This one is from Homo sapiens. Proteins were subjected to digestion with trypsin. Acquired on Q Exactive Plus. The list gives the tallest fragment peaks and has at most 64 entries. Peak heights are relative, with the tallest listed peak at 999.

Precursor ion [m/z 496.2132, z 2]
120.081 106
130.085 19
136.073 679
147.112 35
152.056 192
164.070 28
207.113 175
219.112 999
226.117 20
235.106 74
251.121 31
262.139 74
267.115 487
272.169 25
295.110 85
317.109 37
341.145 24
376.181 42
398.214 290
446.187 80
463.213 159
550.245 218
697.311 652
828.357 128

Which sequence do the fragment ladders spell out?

Given a precursor m/z of 496.2132 and a charge of 2+, the neutral mass equals 990.412 Da.

y ions: C-terminus first, starting mass water plus a proton (19.018):
y1 147.112: +128.094 = K
y2 262.139: +115.027 = D
y3 376.181: +114.042 = N
y4 463.213: +87.032 = S
y5 550.245: +87.032 = S
y6 697.311: +147.066 = F
y7 828.357: +131.046 = M
Interval from the last y ion to the full peptide (MH+): 163.06 = Y

Result: YMFSSNDK, 990.412 Da (calculated).

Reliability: firm
Interpreted peaks: [(120.081, "imm. F"), (130.085, "y1-NH3"), (136.073, "imm. Y"), (147.112, "y1"), (207.113, "internal FS-CO"), (235.106, "internal FS"), (262.139, "y2"), (267.115, "a2"), (295.110, "b2"), (317.109, "internal SND"), (376.181, "y3"), (446.187, "y4-NH3"), (463.213, "y4"), (550.245, "y5"), (697.311, "y6"), (828.357, "y7")]